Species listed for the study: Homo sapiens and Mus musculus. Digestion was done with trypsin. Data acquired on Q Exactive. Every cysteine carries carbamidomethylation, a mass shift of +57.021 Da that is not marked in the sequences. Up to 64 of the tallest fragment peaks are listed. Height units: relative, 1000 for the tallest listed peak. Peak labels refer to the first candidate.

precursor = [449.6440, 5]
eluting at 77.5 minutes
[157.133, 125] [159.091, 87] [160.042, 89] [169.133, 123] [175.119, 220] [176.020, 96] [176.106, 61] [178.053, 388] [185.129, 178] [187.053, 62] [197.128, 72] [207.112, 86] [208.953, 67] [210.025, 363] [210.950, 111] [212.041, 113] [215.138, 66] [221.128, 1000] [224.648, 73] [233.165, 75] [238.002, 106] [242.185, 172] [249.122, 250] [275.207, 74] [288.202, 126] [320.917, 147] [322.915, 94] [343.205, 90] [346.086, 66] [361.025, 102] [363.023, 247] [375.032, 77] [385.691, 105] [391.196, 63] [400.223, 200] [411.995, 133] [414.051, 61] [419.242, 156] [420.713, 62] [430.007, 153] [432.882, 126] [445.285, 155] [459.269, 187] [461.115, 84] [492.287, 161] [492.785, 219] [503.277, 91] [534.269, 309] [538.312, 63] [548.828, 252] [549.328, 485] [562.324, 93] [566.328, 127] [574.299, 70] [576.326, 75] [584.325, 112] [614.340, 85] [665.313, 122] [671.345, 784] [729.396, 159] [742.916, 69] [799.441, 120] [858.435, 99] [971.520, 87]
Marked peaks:
275.207,y2 +KK
566.328,y4 +YQ
729.396,y5 +Y
858.435,y6 +E
971.520,y7 +L
584.325,y9++ +PV
242.185,b2 +LK
420.713,y6-H2O++
Possible identities:
#1 LKAYEDQTKPVLEYYQKK [good]
Mods: none; Chemical formula: C104H162N24O31; Calculated monoisotopic mass: 2243.1838 Da; Intensity explained: 9%; Neutral mass: 2243.184 Da; Order not shown by the fragments: L1-K2, A3-K9, P10-V11, Y15-Q16